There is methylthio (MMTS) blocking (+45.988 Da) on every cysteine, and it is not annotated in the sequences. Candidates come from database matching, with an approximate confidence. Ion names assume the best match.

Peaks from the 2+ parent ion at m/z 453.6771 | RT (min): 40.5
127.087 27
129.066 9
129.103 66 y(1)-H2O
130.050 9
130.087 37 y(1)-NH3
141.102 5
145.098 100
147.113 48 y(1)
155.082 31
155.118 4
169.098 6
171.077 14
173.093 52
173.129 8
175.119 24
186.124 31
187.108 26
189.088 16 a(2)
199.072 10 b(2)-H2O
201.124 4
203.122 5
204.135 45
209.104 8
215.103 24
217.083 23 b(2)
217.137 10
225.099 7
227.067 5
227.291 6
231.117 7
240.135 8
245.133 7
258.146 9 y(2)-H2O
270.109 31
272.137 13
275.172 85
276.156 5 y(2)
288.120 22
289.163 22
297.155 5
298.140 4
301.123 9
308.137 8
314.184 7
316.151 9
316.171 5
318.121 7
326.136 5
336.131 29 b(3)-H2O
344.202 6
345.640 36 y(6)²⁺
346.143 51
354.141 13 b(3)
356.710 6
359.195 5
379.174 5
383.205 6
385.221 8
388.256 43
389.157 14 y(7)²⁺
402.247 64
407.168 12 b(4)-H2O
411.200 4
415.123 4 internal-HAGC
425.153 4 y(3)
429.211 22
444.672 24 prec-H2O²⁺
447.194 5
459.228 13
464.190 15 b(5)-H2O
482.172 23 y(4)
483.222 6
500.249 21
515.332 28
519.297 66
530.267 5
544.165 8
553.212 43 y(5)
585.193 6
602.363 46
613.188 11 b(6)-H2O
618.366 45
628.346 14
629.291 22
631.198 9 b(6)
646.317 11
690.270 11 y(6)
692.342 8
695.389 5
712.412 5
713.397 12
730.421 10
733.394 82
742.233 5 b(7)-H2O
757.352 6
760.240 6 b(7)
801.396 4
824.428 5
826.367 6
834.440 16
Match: ESHAGCEK
Match confidence: 0.99
Mods: only the fixed ones; Monoisotopic mass: 905.3371 Da; Error: +2.8 ppm; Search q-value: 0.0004; Precursor neutral mass: 905.340 Da; Peptide ends: one end was not made by the enzyme

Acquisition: The biological material was derived from Arabidopsis thaliana. Sample details: strain: Col-0; material: seedlings, 7-day-old; extract: streptavidin pull-down of biotinylated proteins, on-bead trypsin digest. Proteolysis was carried out with trypsin. Instrument and fragmentation method: Orbitrap Exploris 480, HCD.